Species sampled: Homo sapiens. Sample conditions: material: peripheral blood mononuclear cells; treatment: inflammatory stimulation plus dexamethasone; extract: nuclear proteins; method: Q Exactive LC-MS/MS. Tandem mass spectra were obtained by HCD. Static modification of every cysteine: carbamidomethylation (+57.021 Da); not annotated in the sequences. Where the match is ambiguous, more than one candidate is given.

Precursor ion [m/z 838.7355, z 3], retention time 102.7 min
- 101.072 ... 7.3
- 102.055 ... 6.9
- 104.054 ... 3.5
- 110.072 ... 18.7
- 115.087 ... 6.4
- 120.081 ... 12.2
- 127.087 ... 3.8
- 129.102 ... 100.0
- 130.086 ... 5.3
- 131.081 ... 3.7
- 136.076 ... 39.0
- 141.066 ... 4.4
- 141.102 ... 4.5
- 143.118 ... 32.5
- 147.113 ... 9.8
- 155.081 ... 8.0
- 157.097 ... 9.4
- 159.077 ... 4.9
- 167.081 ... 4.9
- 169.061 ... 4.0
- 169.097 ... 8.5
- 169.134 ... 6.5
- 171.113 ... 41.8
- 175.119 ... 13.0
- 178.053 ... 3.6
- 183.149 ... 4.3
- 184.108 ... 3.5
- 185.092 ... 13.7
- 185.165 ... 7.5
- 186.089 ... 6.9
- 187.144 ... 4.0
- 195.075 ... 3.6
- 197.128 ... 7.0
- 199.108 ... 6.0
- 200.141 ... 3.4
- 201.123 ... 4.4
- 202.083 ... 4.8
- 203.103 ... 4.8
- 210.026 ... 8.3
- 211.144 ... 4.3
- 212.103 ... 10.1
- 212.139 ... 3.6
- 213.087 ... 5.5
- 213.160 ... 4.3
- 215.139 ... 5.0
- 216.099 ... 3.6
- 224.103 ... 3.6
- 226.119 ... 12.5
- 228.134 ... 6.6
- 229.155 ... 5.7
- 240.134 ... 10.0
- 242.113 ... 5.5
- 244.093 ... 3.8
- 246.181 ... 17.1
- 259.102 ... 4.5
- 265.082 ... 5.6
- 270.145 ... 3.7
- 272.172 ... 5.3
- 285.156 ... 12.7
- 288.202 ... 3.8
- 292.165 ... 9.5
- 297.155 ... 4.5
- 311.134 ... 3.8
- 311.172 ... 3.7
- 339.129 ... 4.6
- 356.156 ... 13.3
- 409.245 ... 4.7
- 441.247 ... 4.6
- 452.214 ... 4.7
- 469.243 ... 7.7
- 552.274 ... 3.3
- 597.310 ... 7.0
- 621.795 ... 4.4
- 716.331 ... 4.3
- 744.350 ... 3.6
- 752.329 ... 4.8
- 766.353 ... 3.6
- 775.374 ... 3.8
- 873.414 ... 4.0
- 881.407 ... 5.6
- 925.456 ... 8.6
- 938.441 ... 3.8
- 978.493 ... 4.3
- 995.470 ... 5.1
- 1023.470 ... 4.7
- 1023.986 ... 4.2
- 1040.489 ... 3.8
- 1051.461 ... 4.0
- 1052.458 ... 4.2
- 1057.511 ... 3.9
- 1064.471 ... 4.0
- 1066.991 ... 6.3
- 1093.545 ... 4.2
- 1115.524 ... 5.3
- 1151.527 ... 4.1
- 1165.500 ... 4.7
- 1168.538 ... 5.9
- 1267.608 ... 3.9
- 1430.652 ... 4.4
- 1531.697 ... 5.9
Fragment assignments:
246.181	y(2)
409.245	y(3)
597.310	y(5)
925.456	y(8)
1040.489	y(9)
1168.538	y(10)
1267.608	y(11)
1430.652	y(12)
1531.697	y(13)
766.353	y(13)++
881.407	y(15)++
1023.470	y(18)++
1066.991	y(19)++
1115.524	y(20)++
171.113	b(2)
285.156	b(3)
469.243	b(5)
873.414	b(16)++
229.155	y(2)-NH3
752.329	y(7)-NH3
1151.527	y(10)-NH3
452.214	b(5)-NH3
143.118	a(2)
441.247	a(5)
224.103	int. PSG-H2O
242.113	int. PSG
259.102	int. SGN
356.156	int. NPSG
101.072	imm. Q
102.055	imm. E
104.054	imm. M
136.076	imm. Y
Assignment: VANPSGNLTETYVQDRGDGMYKV
Match confidence: secure, 99%
PTMs: none
Molecular formula: C107H168N30O38S
Monoisotopic mass: 2513.1857 Da
Mass error: -0.4 ppm
Bonds covered: 15 of 22
Protein's organism: Homo sapiens
Order not fixed by the main ion series: V1-A2, G6-L8, T9-E10, G17-D18, G19-M20, K22-V23